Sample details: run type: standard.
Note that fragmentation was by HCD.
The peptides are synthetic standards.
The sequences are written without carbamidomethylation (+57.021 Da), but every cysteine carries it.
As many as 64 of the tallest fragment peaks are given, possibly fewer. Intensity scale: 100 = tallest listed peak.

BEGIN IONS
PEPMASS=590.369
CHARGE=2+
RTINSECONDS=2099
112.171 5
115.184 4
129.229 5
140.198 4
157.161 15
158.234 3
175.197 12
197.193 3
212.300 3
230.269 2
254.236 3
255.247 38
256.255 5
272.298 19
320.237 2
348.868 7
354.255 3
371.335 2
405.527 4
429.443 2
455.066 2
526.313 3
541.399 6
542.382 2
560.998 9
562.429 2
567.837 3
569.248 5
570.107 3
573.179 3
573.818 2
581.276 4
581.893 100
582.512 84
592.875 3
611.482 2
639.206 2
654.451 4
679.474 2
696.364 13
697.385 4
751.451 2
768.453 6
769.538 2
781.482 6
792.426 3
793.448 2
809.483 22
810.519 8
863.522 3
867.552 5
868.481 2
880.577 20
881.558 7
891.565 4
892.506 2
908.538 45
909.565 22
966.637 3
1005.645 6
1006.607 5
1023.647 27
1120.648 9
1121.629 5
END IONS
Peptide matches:
1. RGVVNLGLVPR (90%)
Modified residues: none; Bond coverage: 4 of 10; Measured neutral mass: 1178.723 Da; Order taken from the database: G2-V3, V4-N5, L6-L8, V9-R11
Ions assigned: y8 at 867.552 | y10 at 1023.647 | b5 at 526.313 | b8 at 809.483 | y7-NH3 at 751.451 | y10-NH3 at 1006.607